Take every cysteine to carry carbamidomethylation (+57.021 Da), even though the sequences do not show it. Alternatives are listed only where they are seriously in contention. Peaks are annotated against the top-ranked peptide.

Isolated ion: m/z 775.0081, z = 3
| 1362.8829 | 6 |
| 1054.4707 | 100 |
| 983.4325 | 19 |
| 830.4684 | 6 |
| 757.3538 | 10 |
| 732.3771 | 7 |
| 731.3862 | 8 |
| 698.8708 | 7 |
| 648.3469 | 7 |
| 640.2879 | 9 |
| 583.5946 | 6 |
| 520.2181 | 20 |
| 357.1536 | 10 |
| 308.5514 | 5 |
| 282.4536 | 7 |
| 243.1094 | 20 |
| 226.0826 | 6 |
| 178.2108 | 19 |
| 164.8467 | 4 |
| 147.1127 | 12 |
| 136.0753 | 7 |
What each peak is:
m/z 147.11: y1 +K
m/z 640.29: y5
m/z 983.43: y8 +DDI
m/z 1054.47: y9 +A
m/z 243.11: b2 +NQ
m/z 357.15: b3 +N
m/z 520.22: b4 +Y
m/z 226.08: b2-NH3
m/z 136.08: immonium Y
Likeliest peptide: NQNYYGSQNSIADDINDTYK
Match probability: 90%
Theoretical neutral mass: 2322.0036 Da
Mass error: -0.5 ppm
Explained intensity: 68%
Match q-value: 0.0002
Protein match: Telomerase-binding protein EST1A isoform X1 (LOC113506987, A0A7E5WZL5)
Residues: 49-68
Protein's organism: Trichoplusia ni

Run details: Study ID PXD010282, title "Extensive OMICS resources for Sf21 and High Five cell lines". The study's record names Spodoptera frugiperda and Trichoplusia ni. Experimental condition: strain: High Five; material: cells; extract: tryptic peptides, high pH reversed-phase prefractionated; method: MaxQuant Andromeda peak list, HCD FTMS. The proteins were cleaved with trypsin. Fragment peaks have been charge-reduced to 1+ wherever their charge could be determined.